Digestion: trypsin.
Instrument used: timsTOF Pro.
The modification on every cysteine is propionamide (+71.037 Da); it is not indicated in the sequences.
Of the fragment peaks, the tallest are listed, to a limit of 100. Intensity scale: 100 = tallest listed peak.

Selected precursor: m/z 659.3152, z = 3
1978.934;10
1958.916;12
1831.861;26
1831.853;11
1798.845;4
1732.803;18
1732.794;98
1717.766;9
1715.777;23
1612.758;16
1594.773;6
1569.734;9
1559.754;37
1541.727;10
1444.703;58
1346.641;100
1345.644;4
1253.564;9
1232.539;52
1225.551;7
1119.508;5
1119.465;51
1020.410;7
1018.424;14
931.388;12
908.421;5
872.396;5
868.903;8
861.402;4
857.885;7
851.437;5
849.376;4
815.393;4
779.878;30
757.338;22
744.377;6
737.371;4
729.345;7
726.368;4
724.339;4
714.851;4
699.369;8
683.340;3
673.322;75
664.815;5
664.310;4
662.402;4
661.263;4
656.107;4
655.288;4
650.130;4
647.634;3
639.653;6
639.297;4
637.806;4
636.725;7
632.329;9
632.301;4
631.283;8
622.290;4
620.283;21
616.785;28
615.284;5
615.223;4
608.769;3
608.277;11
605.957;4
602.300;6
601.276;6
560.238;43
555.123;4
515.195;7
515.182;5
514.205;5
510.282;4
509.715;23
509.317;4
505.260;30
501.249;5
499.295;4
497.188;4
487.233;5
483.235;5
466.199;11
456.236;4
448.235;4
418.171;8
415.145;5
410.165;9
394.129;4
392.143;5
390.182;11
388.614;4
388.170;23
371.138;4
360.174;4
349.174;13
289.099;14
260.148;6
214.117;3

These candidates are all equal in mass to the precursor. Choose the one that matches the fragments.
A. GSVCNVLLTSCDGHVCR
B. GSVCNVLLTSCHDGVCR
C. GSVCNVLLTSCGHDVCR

B

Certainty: 99%
Peak annotations: 1732.794 y14 | 673.322 y11++ | 1444.703 y12 | 1232.539 y10 | 1119.465 y9 | 560.238 y9++ | 779.878 y13++ | 505.260 y4 | 616.785 y10++ | 1831.861 y15 | 1715.777 y14-NH3 | 509.715 y8++ | 757.338 y6 | 620.283 y5 | 289.099 int. CN | 1018.424 y8 | 931.388 y7 | 466.199 y7++ | 390.182 a4 | 608.277 y10-NH3++ | 1541.727 y13-NH3 | 418.171 b4 | 631.283 b6 | 515.195 b5-NH3 | 857.885 y14-H2O++ | 744.377 b7 | 514.205 b5-H2O | 487.233 int. VCNV | 664.815 y11-NH3++ | 501.249 int. CNVL | 664.310 y11-H2O++ | 726.368 b7-H2O | 448.235 y3 | 1345.644 y11